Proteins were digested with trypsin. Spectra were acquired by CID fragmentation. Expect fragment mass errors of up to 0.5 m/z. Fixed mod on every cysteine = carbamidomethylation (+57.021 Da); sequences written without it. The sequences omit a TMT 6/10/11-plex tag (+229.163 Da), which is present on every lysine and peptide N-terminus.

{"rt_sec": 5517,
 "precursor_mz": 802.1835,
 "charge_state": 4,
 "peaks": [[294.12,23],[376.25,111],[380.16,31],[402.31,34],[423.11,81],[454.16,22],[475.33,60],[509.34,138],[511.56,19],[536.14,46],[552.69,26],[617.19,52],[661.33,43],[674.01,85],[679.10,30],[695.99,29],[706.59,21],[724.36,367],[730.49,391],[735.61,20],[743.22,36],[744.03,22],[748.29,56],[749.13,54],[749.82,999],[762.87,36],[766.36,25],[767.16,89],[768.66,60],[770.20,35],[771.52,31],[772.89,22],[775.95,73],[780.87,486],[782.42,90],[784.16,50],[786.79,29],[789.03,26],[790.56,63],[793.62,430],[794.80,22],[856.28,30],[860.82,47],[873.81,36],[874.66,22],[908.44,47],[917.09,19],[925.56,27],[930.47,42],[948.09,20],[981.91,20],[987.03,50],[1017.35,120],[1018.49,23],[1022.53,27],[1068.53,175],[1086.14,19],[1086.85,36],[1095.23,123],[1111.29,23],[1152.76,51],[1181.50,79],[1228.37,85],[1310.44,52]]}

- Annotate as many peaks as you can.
  y1+ +K 376.25, y3+ +GK 790.56, y8++ 674.01, y11++ +NFL 860.82, y13++ +NQ 981.91, y16++ +DPE 1152.76, b2+ +SH 454.16, b7+ 1017.35, b11++ 743.22, b13++ +NF 873.81, b14++ +L 930.47, b15++ +L 987.03, b7++ or y5++ 509.34, y15+++ or y9++ 730.49, y15++ or b17++ 1095.23, b20-H2O++ or b20-NH3++ 1228.37, b7+ iso1 1018.49

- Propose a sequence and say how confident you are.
  SHYADVDPENQNFLLESNLGKK
Chance of being right: 99%